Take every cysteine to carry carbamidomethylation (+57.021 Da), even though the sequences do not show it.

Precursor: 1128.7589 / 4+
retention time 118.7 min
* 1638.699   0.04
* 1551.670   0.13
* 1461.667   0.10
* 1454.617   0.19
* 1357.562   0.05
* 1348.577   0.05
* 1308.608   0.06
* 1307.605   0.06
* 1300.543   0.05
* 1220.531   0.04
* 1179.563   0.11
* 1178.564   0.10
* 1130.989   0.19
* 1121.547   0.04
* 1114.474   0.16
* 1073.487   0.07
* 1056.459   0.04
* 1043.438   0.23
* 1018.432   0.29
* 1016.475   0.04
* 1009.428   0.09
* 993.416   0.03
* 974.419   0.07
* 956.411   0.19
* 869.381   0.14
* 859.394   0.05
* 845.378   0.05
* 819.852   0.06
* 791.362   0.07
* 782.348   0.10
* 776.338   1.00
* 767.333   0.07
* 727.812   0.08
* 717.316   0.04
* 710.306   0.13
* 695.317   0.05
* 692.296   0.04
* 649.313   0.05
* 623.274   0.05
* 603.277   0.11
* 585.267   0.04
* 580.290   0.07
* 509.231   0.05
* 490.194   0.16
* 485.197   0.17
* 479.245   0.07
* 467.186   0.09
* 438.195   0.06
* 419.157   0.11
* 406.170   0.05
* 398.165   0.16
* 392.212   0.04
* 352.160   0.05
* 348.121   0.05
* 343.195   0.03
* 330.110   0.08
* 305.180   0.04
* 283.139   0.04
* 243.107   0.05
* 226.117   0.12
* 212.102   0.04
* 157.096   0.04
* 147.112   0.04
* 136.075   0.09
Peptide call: DTMAALNQEVM[Oxidation]QIGQSLYNQPQPGGADSPPGGEASSSSDTSSSAK
Estimated probability: 90%
Alternatives: none
Matched intensity: 83%
Peak annotations:
mz,ion
776.338,y17++
1018.432,y23++
1043.438,y11+
1454.617,y16+
1130.989,y25++
956.411,y10+
485.197,int PGGADS
490.194,b5+
1114.474,y12+
398.165,int PGGAD
869.381,y9+
1551.670,y17+
226.117,int QP
419.157,b4+
603.277,b6+
1461.667,b13+
782.348,y8+
1009.428,y23-H2O++
136.075,imm. Y
330.110,b3-H2O+
727.812,y16++
974.419,b9+
580.290,y6+
479.245,y5+
1073.487,b10+
767.333,y17-H2O++
438.195,int PPGGE
819.852,y18++
695.317,y7+
845.378,b8+
243.107,int NQ
1357.562,y15+
406.170,int YNQ
348.121,b3+
1300.543,y14+
509.231,int PPGGEA
1348.577,b12+
305.180,y3+
392.212,y4+
1220.531,b11+
717.316,b7+
585.267,b6-H2O+
1056.459,b10-NH3+
147.112,y1+
283.139,int QPG
212.102,int PGG
1638.699,y18+

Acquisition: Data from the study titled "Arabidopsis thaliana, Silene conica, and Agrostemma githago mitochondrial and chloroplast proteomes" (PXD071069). Sample details: organism: Arabidopsis thaliana; strain: Col-0; material: purified chloroplasts from rosette leaves; time: about 9 weeks after sowing; medium: potting mix, short day (10 h light); extract: PreOmics iST lysis, S-trap tryptic digest. The proteins had been digested by trypsin. Setup: Q Exactive HF, HCD.